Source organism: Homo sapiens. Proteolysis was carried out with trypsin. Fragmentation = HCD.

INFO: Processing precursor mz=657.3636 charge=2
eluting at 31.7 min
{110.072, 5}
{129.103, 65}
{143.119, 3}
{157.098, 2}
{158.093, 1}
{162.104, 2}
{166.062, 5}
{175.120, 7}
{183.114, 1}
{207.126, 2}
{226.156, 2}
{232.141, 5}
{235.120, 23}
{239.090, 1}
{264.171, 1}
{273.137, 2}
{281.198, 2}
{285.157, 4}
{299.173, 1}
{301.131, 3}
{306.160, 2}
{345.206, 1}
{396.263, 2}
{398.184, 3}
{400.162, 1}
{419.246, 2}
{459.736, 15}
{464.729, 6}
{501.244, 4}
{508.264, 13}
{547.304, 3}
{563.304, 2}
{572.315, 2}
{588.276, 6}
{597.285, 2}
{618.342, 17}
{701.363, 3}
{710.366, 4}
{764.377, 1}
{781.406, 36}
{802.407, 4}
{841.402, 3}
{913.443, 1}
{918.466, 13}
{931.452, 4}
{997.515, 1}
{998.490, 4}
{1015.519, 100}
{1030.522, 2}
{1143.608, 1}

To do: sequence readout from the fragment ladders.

A neutral mass of 1312.713 Da follows from the precursor at m/z 657.3636 with charge 2+.

y series, reading in from the C-terminus, initial value water plus a proton (19.018):
y1 175.120: +156.102 = R
y2 306.160: +131.040 = M
y3 419.246: +113.086 = L/I
y4 547.304: +128.058 = Q
y5 618.342: +71.038 = A
y6 781.406: +163.064 = Y
y7 918.466: +137.060 = H
y8 1015.519: +97.053 = P
y9 1143.608: +128.089 = K
Delta (MH+ - last y): 170.11 = a mass that would fit A + V, or G + L/I

That gives <gap 170.11>KPHYAQLMR; these steps do not settle the rest. L is written for L/I.

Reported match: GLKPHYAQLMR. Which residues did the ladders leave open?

170.11 = GL (calculated 170.106)
Whole peptide: calculated 1312.707 Da, measured 1312.713.

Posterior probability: 0.99
Fragment matches:
Imm-H 110.072
a2 143.119
y1-NH3 158.093
y1 175.120
PH-CO internal 207.126
KP internal 226.156
PH internal 235.120
HY-CO internal 273.137
b3-H2O 281.198
HY internal 301.131
y2 306.160
b4 396.263
PHY internal 398.184
y3 419.246
y7^2 459.736
y8^2 508.264
y4 547.304
y9^2 572.315
PHYAQ internal 597.285
y5 618.342
PHYAQL internal 710.366
y6-NH3 764.377
y6 781.406
y7 918.466
y8-NH3 998.490
y8 1015.519
y9 1143.608